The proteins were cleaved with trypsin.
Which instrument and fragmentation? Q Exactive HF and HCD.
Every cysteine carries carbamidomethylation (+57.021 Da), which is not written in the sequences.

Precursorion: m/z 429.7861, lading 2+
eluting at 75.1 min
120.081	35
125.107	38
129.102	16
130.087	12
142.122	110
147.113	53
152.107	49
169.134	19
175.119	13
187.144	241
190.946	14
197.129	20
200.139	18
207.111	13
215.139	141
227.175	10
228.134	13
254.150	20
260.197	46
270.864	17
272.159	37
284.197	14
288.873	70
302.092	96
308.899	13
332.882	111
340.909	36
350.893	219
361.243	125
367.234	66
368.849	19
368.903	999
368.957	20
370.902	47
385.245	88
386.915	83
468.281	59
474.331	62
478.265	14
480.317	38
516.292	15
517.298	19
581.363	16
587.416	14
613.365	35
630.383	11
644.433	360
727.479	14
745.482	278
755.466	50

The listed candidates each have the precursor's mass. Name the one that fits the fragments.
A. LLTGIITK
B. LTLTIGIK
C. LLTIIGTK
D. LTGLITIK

Which one? D, LTGLITIK. Per candidate, the matched b and y ions number 6 for A, 5 for B, 3 for C and 10 for D.

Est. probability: 99%
Annotated peaks: 129.102 y1-H2O+ | 130.087 y1-NH3+ | 147.113 y1+ | 187.144 a2+ | 197.129 b2-H2O+ | 215.139 b2+ | 227.175 internal-LI | 254.150 b3-H2O+ | 260.197 y2+ | 272.159 b3+ | 284.197 internal-GLI | 361.243 y3+ | 367.234 b4-H2O+ | 385.245 b4+ | 474.331 y4+ | 480.317 b5-H2O+ | 581.363 b6-H2O+ | 587.416 y5+ | 644.433 y6+ | 745.482 y7+